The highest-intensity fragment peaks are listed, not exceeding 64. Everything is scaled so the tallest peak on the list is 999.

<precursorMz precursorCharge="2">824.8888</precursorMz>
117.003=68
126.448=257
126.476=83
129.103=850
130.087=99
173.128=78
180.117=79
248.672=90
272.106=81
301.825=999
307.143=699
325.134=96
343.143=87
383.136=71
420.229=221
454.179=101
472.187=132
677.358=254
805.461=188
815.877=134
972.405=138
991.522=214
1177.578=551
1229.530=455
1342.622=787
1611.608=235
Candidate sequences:
  C(+39.99)KAEGEGEKTGVIC(+57.02)K - 0.75
Ions assigned: y1-H2O 129.103 | b13 1342.622 | y2 307.143 | y11 1177.578 | b12 1229.530 | y6 677.358 | y3 420.229 | y9 991.522 | y7 805.461 | b9 972.405 | prec-H2O++ 815.877 | b4 472.187 | b4-H2O 454.179 | y1-NH3 130.087 | b3-H2O 325.134 | b3 343.143 | b2 272.106

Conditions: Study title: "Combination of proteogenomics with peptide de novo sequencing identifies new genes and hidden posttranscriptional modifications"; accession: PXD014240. The sample was obtained from Sordaria macrospora. The sample: strain: R19027 (wild type); genotype: wild type; genome: PRJNA391581; material: mycelium; time: 7 days; medium: BMM liquid medium; method: trypsin digestion, pH 8. Peptides were generated by digestion with trypsin.